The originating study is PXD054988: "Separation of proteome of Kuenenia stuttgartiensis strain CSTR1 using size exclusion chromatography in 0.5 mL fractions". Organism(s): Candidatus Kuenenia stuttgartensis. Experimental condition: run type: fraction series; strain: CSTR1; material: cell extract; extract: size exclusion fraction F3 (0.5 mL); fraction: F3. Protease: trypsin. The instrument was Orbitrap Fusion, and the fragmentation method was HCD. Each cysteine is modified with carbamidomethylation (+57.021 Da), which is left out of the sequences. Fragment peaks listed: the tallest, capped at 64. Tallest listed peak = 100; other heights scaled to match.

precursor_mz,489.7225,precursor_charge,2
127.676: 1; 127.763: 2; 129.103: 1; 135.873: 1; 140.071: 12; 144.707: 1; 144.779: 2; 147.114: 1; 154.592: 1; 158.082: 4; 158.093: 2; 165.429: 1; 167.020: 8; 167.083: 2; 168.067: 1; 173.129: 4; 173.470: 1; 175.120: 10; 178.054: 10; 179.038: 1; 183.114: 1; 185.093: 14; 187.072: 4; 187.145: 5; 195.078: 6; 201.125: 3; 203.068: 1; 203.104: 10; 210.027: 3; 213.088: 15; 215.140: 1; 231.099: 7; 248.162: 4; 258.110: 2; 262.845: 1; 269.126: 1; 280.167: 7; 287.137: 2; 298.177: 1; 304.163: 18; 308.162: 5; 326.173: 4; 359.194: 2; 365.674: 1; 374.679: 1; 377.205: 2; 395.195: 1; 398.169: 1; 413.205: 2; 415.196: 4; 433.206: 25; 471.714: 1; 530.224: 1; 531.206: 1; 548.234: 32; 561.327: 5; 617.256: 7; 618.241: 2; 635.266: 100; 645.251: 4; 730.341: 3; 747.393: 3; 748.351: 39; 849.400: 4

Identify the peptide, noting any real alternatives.
ETLSDEER - 0.99

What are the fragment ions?
y1-NH3 158.093; int(LS-CO) 173.129; y1 175.120; int(LS-H2O) 183.114; int(TL-CO) 187.145; int(LS) 201.125; int(SD) 203.068; a2 203.104; b2-H2O 213.088; int(TL) 215.140; b2 231.099; y2-NH3 287.137; y2 304.163; b3-H2O 326.173; y6-H2O^2+ 365.674; y6^2+ 374.679; b4-H2O 413.205; y3-H2O 415.196; y3 433.206; y4-H2O 530.224; y4-NH3 531.206; y4 548.234; y5-H2O 617.256; y5-NH3 618.241; y5 635.266; y6-H2O 730.341; y6 748.351; y7 849.400

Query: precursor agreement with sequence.
The deviation from the calculated m/z of 489.7224 is +0.3 ppm.

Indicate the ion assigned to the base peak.
The annotation at m/z 635.266 is y5, which stands for the last 5 residues (SDEER), charge 1+.